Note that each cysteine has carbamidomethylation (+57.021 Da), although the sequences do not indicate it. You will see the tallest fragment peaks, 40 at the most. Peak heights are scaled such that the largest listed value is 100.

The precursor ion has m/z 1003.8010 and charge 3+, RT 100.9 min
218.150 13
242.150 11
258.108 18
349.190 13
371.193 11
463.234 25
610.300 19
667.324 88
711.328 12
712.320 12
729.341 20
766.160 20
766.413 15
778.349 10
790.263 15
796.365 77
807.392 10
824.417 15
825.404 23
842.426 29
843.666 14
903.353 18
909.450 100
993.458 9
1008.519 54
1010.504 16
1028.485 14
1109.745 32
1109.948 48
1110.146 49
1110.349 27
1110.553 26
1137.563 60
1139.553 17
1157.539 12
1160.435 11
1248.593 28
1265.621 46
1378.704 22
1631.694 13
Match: LDLNGN(deam)TLGEEGCEQLQEVLEGFNMAK, 0.60; alternatively LDLN(deam)GNTLGEEGCEQLQEVLEGFNMAK, 0.40
Same sequence; the site is what is uncertain.
Species: Homo sapiens
Peak annotations (first sequence): 909.450: y8, 667.324: y6, 796.365: y7, 1137.563: y10, 1008.519: y9, 1265.621: y11, 842.426: b8, 1248.593: y11-NH3, 463.234: y4, 825.404: b8-NH3, 1378.704: y12, 729.341: b7, 610.300: y5, 258.108: internal EQ, 824.417: b8-H2O, 1028.485: b10, 218.150: y2, 1631.694: b15, 349.190: y3, 1157.539: b11, 712.320: b7-NH3, 711.328: b7-H2O, 242.150: internal QL, 371.193: internal EQL, 778.349: y7-H2O

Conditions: The sample derives from Homo sapiens. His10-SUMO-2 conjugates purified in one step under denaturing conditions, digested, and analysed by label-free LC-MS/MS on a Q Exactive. Experimental condition: strain: U2OS; treatment: untreated; time: 0 h; extract: His10-SUMO-2 conjugate purification (denaturing). Protease: trypsin. Which fragmentation method? HCD.